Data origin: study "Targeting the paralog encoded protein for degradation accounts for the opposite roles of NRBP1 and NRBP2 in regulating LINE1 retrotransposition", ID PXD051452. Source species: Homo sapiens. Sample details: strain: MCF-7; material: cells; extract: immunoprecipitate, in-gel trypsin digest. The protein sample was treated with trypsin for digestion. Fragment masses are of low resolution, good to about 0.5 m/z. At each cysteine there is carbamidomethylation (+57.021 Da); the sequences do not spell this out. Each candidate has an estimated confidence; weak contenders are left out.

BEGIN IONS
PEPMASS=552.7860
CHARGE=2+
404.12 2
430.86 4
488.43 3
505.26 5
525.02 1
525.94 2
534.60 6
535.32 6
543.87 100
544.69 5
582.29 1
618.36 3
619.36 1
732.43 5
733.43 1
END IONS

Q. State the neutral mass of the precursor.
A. That works out to 1103.557 Da: (m/z − 1.00728) × 2.

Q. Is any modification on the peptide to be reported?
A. None to report.

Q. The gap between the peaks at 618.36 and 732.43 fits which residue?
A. It works out to 114.07, which fits asparagine (N) (residue mass 114.04).

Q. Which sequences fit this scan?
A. EDKNLTGTAR, firm

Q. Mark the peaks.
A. 404.12 y4; 505.26 y5; 543.87 prec-H2O++; 582.29 b5-H2O; 618.36 y6; 619.36 y6 isotope; 732.43 y7; 733.43 y7 isotope